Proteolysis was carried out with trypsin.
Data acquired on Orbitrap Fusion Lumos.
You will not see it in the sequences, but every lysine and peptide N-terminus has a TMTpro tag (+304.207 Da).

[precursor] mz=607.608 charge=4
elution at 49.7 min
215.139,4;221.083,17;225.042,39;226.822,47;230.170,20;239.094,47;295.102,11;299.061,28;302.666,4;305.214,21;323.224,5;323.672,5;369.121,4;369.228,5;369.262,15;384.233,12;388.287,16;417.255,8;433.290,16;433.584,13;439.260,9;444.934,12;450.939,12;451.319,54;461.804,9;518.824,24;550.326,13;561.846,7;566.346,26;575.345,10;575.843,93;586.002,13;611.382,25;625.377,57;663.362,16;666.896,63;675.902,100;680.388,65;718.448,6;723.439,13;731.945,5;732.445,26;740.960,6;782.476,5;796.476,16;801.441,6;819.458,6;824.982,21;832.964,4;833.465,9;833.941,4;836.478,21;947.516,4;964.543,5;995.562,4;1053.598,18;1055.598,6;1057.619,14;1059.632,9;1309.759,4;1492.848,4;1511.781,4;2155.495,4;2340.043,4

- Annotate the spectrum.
  y1 +K 451.32; y2 +D 566.35; y3 +N 680.39; y5 +GV 836.48; y6 +Q 964.54; b1^2 +K 369.26; b2^2 +Q 433.29; b3^2 +G 461.80; b4^2 +N 518.82; b5^2 +N 575.84; b6^2 +V 625.38; b7^2 +T 675.90; b8^2 +L 732.45; b9^2 +Q 796.48; b10^2 +G 824.98; y3-17 663.36; y5-17 819.46; y6-17 947.52; b7-18^2 666.90; b8-18^2 723.44; internal-TL 215.14; whole tag 305.21

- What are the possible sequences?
  KQGNNVTLQGVNDK 0.99

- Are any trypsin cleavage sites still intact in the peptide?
  1 found, after K1.

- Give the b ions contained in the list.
  b1, b2, b3, b4, b5, b6, b7, b8, b9 and b10.

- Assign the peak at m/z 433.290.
  You are looking at b2^2 at m/z 433.290, which corresponds to the first 2 residues (KQ), charge 2+.

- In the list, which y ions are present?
  y1, y2, y3, y5 and y6.